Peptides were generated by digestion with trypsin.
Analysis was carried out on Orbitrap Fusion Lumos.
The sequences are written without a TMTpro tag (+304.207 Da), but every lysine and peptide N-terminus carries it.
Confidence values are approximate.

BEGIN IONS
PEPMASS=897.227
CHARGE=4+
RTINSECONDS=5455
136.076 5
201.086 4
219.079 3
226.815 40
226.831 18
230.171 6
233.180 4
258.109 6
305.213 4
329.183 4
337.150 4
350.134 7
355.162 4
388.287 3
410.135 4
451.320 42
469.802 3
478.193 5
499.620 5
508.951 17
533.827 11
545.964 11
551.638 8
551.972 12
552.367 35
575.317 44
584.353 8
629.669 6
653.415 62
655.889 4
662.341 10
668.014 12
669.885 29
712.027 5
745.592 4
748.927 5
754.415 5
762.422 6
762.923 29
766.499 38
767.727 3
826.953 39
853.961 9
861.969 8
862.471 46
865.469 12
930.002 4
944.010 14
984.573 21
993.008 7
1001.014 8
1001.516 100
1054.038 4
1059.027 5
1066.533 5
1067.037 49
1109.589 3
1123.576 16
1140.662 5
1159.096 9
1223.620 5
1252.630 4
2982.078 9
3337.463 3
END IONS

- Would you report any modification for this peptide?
  None to report.

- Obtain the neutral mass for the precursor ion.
  Evaluating 4 × (m/z − 1.00728) gives 3584.879 Da.

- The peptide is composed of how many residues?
  Residue count: 24.

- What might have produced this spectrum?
  KNSQTGNWQAYDMIAEGVSMITTK
Confidence: 99%

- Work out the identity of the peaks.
  - 451.320: y1
- 552.367: y2
- 653.415: y3
- 766.499: y4
- 984.573: y6
- 1140.662: y8
- 469.802: b3(2+)
- 533.827: b4(2+)
- 584.353: b5(2+)
- 669.885: b7(2+)
- 762.923: b8(2+)
- 826.953: b9(2+)
- 862.471: b10(2+)
- 944.010: b11(2+)
- 1001.516: b12(2+)
- 1067.037: b13(2+)
- 1123.576: b14(2+)
- 1159.096: b15(2+)
- 1223.620: b16(2+)
- 754.415: b8-17(2+)
- 853.961: b10-17(2+)
- 993.008: b12-17(2+)
- 201.086: int(AE)
- 219.079: int(SM)
- 258.109: int(AEG)
- 350.134: int(AYD)
- 410.135: int(YDM)
- 478.193: int(QAYD)
- 136.076: imm(Y)
- 305.213: cleaved tag

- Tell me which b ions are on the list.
  b3, b4, b5, b7, b8, b9, b10, b11, b12, b13, b14, b15 and b16.

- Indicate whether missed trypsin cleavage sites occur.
  Missed sites: 1, after K1.

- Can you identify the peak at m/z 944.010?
  At m/z 944.010 the ion is b11(2+), which denotes the first 11 residues (KNSQTGNWQAY), charge 2+.

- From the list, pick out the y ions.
  y1, y2, y3, y4, y6 and y8.